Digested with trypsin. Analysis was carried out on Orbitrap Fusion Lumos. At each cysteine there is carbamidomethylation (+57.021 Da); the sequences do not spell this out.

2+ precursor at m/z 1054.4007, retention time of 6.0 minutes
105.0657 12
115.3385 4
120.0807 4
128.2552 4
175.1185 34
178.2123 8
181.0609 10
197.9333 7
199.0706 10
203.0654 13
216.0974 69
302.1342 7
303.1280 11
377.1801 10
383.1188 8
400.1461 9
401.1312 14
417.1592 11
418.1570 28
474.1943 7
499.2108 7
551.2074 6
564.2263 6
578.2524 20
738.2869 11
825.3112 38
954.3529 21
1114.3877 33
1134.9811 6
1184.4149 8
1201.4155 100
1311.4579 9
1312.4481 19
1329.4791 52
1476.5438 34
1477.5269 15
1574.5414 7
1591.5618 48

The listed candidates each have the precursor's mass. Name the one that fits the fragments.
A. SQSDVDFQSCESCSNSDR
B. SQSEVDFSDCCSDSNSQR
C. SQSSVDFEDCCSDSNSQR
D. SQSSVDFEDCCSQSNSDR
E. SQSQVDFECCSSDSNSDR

SQSDVDFQSCESCSNSDR, option A. How many b and y ions does each candidate match? 14 for A, 3 for B, 3 for C, 5 for D and 5 for E.

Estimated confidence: 99%
Explained peaks:
* 1201.4155 = y10
* 216.0974 = b2
* 1329.4791 = y11
* 1591.5618 = y13
* 825.3112 = y7
* 175.1185 = y1
* 1476.5438 = y12
* 1114.3877 = y9
* 418.1570 = b4
* 954.3529 = y8
* 578.2524 = y5
* 1312.4481 = y11-NH3
* 401.1312 = b4-NH3
* 203.0654 = int. SD
* 417.1592 = int. SDVD
* 303.1280 = b3
* 738.2869 = y6
* 199.0706 = b2-NH3
* 377.1801 = y3
* 400.1461 = b4-H2O
* 1311.4579 = y11-H2O
* 302.1342 = int. SDV
* 1574.5414 = y13-NH3
* 499.2108 = b5-H2O
* 474.1943 = y4-NH3
* 120.0807 = imm. F